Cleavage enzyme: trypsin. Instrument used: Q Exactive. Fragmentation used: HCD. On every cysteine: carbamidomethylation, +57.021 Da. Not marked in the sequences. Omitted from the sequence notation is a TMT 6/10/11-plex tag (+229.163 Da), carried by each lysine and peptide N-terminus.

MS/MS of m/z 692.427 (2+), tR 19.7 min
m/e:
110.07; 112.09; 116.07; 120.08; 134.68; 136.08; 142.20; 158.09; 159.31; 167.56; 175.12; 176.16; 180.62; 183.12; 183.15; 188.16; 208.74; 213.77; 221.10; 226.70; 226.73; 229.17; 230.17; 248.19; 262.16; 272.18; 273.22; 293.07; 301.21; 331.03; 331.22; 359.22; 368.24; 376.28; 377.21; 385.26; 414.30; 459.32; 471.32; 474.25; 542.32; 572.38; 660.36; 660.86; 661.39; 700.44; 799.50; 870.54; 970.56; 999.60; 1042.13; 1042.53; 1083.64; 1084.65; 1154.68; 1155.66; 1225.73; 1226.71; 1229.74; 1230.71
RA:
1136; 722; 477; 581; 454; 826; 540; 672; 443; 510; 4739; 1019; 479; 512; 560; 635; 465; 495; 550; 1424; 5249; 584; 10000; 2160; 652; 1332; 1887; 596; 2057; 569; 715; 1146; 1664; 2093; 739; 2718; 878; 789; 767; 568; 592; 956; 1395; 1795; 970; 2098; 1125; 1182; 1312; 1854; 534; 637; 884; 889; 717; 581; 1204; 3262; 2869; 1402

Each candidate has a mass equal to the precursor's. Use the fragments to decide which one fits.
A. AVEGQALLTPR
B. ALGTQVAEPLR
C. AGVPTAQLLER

Candidate B.

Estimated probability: 99%
Marked peaks: imm R-NH3 at 112.09, y(1)-NH3 at 158.09, y(1) at 175.12, cleaved tag at 230.17, a(1) at 273.22, b(1) at 301.21, y(3)-NH3 at 368.24, y(3) at 385.26, b(2) at 414.30, b(3) at 471.32, y(10)++ at 542.32, b(4) at 572.38, b(5) at 700.44, b(6) at 799.50, b(7) at 870.54, y(9) at 970.56, b(8) at 999.60, y(10) at 1083.64, y(10) M+1 at 1084.65